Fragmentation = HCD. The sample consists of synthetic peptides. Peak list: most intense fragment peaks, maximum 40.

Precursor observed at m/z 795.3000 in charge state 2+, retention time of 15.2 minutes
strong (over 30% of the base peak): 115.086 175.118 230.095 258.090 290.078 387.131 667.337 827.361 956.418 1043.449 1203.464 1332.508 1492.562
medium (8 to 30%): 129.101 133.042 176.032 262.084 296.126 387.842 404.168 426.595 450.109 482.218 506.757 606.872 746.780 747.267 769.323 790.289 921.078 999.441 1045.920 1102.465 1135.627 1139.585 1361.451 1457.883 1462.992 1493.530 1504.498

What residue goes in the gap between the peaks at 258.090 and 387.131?
The peaks are 129.041 apart, matching glutamate (E) with residue mass 129.043.

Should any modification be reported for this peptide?
Yes, this peptide has carbamidomethylation on C2, carbamidomethylation on C4, carbamidomethylation on C7 and carbamidomethylation on C10.

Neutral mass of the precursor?
The expression (m/z − 1.00728) × 2 evaluates to 1588.585 Da.

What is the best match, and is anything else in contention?
PC(cam)EC(cam)SEC(cam)GKC(cam)FR - 99%

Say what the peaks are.
y1 175.118; y3 482.218; y5 667.337; y6 827.361; y7 956.418; y8 1043.449; y9 1203.464; y10 1332.508; y11 1492.562; y11^2 746.780; b2 258.090; b3 387.131; a2 230.095; int C(cam)E-28 262.084; int C(cam)E 290.078; int C(cam)EC(cam) 450.109; imm C(cam) 133.042